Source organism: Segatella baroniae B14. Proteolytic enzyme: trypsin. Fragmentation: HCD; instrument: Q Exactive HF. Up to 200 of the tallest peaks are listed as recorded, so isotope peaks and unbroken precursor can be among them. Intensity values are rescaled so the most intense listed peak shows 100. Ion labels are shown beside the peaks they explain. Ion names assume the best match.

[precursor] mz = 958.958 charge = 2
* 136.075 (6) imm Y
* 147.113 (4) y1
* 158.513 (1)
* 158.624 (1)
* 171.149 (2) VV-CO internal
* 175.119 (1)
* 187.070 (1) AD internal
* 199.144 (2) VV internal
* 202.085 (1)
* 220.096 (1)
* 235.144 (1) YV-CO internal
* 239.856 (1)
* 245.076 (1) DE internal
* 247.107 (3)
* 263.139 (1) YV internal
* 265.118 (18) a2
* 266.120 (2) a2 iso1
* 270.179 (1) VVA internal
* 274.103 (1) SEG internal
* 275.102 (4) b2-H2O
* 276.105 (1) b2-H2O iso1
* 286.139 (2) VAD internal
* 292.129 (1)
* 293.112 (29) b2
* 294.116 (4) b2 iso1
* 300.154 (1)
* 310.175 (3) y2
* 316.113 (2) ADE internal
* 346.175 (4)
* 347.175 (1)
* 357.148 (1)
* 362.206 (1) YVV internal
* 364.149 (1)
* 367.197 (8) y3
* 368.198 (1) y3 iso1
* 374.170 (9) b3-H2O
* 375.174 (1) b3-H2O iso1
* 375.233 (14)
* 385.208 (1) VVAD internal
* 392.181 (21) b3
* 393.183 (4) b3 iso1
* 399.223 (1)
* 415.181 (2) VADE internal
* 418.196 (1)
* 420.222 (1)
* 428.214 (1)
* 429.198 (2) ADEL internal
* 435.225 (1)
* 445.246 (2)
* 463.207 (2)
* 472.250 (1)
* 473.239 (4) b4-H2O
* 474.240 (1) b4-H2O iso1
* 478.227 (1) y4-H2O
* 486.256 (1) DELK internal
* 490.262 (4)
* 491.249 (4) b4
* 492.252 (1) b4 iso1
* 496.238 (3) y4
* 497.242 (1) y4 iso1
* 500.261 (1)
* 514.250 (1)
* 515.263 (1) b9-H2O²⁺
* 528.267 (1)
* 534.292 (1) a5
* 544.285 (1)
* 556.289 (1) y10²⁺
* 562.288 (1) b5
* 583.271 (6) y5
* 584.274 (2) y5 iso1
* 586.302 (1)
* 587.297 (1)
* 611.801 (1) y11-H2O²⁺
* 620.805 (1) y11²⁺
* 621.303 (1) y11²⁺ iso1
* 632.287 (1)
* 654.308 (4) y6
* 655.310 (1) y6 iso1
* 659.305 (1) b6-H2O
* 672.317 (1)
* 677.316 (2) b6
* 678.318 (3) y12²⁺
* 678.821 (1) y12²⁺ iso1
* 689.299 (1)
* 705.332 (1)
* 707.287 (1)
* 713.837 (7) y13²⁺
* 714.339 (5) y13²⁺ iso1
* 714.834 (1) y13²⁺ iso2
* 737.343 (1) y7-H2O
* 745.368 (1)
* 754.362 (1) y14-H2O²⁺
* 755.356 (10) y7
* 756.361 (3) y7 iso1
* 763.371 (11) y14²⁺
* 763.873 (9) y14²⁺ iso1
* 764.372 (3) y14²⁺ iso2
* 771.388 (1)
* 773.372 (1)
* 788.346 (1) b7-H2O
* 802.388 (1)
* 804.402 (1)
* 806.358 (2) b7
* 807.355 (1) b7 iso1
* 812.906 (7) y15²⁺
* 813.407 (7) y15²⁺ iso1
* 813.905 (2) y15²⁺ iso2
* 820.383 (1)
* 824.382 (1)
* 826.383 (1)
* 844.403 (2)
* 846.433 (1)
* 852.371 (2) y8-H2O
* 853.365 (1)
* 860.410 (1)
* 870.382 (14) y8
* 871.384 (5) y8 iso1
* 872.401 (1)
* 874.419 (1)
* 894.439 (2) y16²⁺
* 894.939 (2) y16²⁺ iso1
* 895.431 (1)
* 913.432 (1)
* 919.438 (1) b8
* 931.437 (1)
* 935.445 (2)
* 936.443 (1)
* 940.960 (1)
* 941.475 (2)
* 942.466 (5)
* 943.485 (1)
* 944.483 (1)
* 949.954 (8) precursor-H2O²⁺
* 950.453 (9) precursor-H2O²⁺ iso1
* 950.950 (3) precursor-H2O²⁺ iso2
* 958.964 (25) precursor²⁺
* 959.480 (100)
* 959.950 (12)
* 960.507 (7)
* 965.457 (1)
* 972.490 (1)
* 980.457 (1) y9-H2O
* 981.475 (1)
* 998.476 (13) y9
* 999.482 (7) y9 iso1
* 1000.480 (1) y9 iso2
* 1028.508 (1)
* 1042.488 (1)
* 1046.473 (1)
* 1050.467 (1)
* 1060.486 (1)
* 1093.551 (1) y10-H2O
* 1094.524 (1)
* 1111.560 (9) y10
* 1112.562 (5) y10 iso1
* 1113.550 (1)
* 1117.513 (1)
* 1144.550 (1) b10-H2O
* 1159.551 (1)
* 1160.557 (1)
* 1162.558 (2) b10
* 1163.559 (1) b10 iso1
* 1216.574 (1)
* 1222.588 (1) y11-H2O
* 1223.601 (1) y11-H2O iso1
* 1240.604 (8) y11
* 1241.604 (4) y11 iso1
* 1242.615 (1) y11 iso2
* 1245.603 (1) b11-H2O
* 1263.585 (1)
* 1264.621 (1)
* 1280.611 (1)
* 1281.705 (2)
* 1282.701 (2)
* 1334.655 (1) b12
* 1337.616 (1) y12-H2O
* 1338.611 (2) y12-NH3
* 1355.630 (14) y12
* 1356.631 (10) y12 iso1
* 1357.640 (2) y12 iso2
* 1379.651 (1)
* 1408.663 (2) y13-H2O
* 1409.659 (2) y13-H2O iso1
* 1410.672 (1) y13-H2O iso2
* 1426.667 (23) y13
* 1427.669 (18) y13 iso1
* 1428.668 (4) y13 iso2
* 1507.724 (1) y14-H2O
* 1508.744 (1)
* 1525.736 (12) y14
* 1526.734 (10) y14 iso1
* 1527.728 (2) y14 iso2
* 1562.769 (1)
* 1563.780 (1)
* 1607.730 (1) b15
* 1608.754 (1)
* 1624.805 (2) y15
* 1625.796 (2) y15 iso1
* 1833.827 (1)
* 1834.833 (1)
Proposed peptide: EYVVADELKDTASEGYK, almost certain
Formula: C84H129N19O32
Share of listed intensity explained: 68%
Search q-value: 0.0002
From protein: L-arabinose isomerase (araA, D8DYQ4)
Location: 238-254
Organism: Segatella baroniae
Residues the ladder does not order: none